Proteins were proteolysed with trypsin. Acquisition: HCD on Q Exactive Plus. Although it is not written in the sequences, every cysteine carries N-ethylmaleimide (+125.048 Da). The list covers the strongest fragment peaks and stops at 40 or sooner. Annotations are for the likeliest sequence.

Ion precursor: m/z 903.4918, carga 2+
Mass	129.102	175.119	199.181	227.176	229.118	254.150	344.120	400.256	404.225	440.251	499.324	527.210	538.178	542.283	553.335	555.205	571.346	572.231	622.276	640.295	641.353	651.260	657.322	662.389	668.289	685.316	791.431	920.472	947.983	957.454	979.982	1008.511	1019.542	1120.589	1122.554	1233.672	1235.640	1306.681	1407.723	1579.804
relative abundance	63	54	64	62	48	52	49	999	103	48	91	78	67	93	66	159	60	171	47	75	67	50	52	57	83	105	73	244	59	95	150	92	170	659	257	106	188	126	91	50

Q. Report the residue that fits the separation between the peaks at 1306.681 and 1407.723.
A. Subtraction gives 101.042, which matches the residue mass of threonine (T) (101.048).

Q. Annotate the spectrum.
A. 175.119 [y1], 404.225 [y3], 1008.511 [y8], 1122.554 [y9], 1235.640 [y10], 1306.681 [y11], 1407.723 [y12], 1579.804 [y14], 227.176 [b2], 571.346 [b6], 553.335 [b6-H2O], 199.181 [a2]

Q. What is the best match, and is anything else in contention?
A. ILTATAINSEQFIQTR (prob. 99%)
Further peaks fit a co-eluting peptide: LDDNNITVEEYVPGVK/2 at m/z 902.95, with 229.118 [b2], 400.256 [y4], 499.324 [y5], 572.231 [b5], 662.389 [y6], 685.316 [b6], 791.431 [y7], 920.472 [y8], 1019.542 [y9], 1120.589 [y10], 1233.672 [y11]